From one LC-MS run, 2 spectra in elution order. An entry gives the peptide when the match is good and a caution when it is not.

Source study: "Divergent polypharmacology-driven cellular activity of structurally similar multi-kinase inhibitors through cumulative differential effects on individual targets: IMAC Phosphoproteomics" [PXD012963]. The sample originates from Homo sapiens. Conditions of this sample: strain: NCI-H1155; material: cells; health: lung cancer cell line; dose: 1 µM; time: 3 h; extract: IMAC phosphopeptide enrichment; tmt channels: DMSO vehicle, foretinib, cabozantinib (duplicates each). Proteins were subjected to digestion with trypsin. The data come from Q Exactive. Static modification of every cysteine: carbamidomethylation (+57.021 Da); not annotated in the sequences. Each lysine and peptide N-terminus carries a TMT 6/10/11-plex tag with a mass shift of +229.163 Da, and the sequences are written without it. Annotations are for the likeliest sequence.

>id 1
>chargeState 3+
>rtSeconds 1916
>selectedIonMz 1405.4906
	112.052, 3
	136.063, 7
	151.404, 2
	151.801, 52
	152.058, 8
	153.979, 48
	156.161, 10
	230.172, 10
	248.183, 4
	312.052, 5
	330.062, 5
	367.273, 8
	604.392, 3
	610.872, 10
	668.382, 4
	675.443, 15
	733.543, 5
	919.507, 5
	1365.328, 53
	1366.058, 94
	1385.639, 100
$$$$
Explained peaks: -
Likeliest peptide: unknown
Observed mass: 4213.450 Da

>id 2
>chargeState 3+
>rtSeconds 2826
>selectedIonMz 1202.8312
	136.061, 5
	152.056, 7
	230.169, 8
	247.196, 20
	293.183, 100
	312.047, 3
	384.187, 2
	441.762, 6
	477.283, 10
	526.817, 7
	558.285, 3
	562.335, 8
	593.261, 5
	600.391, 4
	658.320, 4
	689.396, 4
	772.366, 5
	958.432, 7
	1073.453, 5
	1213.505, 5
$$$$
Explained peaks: -
Likeliest peptide: unassigned
Observed mass: 3605.472 Da